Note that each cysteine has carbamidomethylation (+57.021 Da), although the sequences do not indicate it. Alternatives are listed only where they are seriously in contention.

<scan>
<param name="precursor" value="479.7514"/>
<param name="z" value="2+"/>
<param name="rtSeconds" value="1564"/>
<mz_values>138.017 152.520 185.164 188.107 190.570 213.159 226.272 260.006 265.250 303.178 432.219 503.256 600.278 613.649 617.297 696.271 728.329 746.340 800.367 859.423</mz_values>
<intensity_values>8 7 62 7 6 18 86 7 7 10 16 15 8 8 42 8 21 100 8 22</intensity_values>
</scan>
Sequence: VIENAEGAR
Confidence: firm
Modified residues: none
Chemical formula: C39H67N13O15
Calculated monoisotopic mass: 957.4880 Da
Mass error: +0.3 ppm
Share of listed intensity explained: 67%
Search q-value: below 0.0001
Species: Chlamydomonas reinhardtii
Observed mass: 957.488 Da
Ion assignments:
ion	m/z
a2	185.164
b2	213.159
y3	303.178
y4	432.219
y5	503.256
y6-NH3	600.278
y6	617.297
y7-H2O	728.329
y7	746.340
y8	859.423

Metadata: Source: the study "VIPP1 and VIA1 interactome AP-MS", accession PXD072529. Organisms in this study: Synechocystis sp. PCC 6803 and Chlamydomonas reinhardtii. Sample details: extract: co-immunoprecipitation eluate, in-gel trypsin digest. Protein cleavage by trypsin. Fragmentation: HCD.